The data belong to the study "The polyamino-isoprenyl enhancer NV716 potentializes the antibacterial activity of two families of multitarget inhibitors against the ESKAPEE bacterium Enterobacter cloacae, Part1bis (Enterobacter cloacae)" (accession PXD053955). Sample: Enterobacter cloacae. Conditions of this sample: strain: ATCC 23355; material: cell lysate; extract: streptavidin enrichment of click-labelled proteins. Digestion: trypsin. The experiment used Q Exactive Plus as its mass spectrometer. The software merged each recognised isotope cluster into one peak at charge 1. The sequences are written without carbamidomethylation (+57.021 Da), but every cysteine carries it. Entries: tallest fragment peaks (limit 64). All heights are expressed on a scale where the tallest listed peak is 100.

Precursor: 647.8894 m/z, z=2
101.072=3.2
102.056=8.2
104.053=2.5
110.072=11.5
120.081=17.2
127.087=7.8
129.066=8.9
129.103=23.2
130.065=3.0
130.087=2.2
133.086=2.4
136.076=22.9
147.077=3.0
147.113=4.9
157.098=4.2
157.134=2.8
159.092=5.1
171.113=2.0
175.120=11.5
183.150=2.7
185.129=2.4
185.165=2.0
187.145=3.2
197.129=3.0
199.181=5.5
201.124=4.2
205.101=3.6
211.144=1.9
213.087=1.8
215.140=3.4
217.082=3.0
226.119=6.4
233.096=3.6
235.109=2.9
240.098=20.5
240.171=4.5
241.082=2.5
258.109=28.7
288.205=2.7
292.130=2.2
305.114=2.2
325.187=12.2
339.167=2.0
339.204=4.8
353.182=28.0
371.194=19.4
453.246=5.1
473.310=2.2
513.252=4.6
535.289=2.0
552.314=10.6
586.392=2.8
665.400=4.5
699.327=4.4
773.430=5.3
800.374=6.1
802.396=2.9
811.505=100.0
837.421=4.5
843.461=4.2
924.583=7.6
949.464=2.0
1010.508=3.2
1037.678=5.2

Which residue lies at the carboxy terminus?
K (lysine).

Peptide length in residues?
11 residues.

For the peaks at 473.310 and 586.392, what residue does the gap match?
They sit 113.082 apart, and that matches leucine or isoleucine (L/I) (residue mass 113.084).

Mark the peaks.
101.072: immonium Q, 102.056: a1, 129.103: y1-H2O, 130.087: y1-NH3, 147.113: y1, 183.150: int(IP-CO), 211.144: int(IP), 226.119: int(PQ), 240.098: b2-H2O, 241.082: b2-NH3, 258.109: b2, 339.204: int(IPQ), 353.182: b3-H2O, 371.194: b3, 453.246: int(PQLN), 473.310: y4, 552.314: int(PQLNV), 586.392: y5, 665.400: int(PQLNVL), 811.505: y7, 924.583: y8, 1037.678: y9

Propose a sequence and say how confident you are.
EQLIPQLNVLK
P(correct): 99%

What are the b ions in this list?
b2 and b3.